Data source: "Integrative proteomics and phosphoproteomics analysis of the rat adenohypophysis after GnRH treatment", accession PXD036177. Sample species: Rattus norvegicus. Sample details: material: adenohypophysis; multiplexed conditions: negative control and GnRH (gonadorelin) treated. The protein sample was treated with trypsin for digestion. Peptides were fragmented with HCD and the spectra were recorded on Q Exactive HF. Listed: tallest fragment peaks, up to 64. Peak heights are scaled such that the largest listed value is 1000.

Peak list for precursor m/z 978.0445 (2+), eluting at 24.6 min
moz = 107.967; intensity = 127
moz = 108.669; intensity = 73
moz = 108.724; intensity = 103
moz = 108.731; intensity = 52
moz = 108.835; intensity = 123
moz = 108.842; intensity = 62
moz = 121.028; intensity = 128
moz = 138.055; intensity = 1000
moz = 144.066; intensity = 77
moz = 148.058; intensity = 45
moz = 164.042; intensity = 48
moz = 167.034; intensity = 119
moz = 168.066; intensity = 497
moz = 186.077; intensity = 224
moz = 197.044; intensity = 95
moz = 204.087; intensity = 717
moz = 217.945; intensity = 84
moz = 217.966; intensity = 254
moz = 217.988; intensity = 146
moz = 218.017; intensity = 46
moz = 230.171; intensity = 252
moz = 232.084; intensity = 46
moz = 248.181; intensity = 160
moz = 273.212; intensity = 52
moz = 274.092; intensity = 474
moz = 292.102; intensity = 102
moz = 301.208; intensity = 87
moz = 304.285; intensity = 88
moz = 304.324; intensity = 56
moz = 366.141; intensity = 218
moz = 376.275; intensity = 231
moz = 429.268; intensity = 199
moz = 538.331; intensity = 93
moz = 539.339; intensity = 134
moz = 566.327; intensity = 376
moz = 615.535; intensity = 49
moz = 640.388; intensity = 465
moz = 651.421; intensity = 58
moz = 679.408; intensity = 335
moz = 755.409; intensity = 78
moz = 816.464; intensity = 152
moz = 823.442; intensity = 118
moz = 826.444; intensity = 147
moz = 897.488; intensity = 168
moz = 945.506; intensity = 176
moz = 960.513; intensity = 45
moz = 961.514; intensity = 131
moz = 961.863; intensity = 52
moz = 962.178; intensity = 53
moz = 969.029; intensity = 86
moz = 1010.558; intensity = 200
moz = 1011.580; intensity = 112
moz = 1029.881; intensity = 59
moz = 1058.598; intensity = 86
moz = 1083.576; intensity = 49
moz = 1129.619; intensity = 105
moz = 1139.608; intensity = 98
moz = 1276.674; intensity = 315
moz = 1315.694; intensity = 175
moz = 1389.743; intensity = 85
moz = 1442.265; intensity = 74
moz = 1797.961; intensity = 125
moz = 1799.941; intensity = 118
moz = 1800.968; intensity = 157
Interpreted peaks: 376.275 = y1; 539.339 = y2; 640.388 = y3; 755.409 = y4; 826.444 = y5; 897.488 = y6; 1010.558 = y7; 1139.608 = y8; 1276.674 = y9; 1389.743 = y10; 301.208 = b1; 429.268 = b2; 566.327 = b3; 679.408 = b4; 816.464 = b5; 945.506 = b6; 1058.598 = b7; 1129.619 = b8; 1315.694 = b10; 273.212 = a1; 538.331 = a3; 969.029 = precursor-18^2; 230.171 = whole tag
What it could be:
- [TMT6plex]-AQHLHQ[Deamidated]LAADTYK[TMT6plex] - high
Formula: C82[13C]8H141N21[15N]2O25
Mass error: +3.4 ppm
Intensity explained: 39%
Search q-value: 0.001
Source protein: Somatotropin (Gh1, P01244)
Organism: Rattus norvegicus
Measured neutral mass: 1954.074 Da
Stretches of unproven order: none